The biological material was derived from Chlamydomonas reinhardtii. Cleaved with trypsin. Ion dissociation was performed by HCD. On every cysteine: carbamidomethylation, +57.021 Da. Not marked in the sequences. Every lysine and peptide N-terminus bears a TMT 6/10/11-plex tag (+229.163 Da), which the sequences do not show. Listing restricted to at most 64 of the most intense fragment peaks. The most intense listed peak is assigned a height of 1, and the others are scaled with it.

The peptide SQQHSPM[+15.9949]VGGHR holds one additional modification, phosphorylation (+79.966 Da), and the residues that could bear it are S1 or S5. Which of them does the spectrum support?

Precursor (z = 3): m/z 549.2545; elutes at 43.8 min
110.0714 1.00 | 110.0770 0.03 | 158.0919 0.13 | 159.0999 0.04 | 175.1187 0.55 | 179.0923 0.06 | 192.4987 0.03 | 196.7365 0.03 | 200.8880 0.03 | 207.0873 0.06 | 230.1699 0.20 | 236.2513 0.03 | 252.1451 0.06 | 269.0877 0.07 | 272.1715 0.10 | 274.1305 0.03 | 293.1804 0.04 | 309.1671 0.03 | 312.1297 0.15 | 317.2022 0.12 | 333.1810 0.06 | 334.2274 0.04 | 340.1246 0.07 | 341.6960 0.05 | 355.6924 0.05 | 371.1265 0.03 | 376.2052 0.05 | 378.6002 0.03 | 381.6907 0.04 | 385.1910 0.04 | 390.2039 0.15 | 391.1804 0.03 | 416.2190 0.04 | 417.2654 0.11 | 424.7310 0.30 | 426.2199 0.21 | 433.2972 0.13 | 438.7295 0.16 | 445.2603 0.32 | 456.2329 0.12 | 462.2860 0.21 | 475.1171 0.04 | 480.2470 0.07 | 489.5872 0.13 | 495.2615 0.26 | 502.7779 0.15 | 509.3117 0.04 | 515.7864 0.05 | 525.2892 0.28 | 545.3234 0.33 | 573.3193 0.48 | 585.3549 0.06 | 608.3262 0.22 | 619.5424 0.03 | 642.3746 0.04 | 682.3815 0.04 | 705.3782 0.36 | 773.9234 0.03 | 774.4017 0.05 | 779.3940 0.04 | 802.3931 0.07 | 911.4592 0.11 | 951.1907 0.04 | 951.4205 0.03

The modified site is S5, giving SQQHS[+79.9663]PM[+15.9949]VGGHR. ion(s): b1 at 317.2022, b2 at 445.2603 and b3 at 573.3193 | fits: S5 | does not fit: S1.

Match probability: 99%
Peak assignments: 175.1187 [y1] | 426.2199 [y4] | 525.2892 [y5] | 385.1910 [y7^2+] | 317.2022 [b1] | 445.2603 [b2] | 573.3193 [b3] | 355.6924 [b4^2+] | 158.0919 [y1-NH3] | 608.3262 [y6-CH4SO] | 705.3782 [y7-CH4SO] | 779.3940 [b5-H3PO4] | 390.2039 [b5-H3PO4^2+] | 438.7295 [b6-H3PO4^2+] | 417.2654 [a2] | 545.3234 [a3] | 110.0714 [imm H] | 230.1699 [whole tag]